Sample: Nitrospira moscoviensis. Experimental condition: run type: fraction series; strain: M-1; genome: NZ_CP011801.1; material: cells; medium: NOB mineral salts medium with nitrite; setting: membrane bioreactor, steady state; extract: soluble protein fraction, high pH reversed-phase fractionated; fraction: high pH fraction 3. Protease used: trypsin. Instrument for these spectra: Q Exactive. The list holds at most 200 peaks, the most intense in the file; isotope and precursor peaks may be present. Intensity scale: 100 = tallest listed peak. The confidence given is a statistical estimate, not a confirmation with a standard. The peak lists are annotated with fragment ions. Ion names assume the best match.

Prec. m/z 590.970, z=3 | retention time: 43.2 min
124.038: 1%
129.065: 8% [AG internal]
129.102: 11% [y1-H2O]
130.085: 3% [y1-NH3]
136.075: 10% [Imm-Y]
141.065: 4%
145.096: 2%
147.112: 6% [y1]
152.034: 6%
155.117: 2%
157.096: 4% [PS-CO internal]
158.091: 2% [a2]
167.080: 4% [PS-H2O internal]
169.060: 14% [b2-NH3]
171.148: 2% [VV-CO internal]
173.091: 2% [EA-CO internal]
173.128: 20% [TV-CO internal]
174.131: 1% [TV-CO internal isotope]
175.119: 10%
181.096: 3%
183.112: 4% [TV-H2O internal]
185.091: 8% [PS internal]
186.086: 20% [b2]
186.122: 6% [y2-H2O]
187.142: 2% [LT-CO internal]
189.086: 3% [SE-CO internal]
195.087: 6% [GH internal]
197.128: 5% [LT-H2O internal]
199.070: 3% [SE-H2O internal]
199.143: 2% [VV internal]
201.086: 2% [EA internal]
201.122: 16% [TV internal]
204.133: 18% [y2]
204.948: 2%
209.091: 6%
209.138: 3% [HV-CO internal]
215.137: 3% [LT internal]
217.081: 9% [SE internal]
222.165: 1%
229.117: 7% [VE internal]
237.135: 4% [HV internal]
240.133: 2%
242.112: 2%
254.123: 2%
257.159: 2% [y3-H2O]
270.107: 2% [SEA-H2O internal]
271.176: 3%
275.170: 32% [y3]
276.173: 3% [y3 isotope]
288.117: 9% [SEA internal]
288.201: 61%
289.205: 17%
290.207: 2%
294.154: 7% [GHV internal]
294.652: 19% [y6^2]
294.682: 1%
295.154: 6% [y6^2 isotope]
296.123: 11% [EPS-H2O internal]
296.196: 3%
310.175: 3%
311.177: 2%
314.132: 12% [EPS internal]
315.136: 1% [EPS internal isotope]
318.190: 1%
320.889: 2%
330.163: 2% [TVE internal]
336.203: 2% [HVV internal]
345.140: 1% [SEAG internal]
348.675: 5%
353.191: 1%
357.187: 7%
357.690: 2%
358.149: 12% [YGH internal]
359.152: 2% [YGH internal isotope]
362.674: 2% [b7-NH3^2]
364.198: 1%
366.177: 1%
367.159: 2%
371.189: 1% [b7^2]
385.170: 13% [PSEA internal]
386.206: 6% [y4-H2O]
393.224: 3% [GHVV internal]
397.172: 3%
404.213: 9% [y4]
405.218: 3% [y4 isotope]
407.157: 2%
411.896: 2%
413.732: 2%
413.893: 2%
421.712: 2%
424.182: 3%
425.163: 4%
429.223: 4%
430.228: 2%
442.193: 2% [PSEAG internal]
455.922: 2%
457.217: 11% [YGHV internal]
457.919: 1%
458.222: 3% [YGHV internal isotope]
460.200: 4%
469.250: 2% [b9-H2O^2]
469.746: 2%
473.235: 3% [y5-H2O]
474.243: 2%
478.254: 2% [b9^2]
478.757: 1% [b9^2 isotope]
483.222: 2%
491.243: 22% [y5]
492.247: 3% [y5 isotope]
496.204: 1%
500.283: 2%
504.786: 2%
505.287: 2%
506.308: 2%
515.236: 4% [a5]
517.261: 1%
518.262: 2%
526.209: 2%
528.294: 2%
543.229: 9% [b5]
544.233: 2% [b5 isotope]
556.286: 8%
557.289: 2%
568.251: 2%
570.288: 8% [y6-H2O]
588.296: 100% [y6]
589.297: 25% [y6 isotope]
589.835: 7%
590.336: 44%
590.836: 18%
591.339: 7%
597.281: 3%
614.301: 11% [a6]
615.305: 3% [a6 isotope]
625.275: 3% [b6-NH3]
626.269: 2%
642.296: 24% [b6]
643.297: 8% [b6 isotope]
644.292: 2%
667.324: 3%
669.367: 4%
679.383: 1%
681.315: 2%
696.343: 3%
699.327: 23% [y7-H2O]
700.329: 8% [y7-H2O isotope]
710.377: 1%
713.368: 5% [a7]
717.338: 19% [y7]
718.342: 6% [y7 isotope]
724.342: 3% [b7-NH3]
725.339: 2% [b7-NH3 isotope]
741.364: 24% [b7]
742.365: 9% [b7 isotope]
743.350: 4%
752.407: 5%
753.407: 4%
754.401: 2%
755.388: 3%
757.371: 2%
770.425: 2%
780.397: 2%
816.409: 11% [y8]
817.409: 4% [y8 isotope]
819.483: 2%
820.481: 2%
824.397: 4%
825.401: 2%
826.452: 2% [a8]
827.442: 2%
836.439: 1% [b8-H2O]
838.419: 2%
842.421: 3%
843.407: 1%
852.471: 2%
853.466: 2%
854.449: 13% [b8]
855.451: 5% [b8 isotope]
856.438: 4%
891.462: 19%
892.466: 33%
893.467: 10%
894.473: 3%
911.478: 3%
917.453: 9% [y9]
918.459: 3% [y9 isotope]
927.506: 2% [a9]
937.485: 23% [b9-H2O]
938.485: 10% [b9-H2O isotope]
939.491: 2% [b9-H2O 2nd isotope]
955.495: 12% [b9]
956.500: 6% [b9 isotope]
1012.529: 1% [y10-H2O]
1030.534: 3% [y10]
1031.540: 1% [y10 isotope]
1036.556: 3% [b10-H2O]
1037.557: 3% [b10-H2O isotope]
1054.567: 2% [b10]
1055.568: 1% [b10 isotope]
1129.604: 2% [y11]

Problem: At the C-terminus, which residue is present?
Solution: That is lysine (K).

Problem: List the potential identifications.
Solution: GQYGHVVLTVEPSEAGK
Conf.: 0.99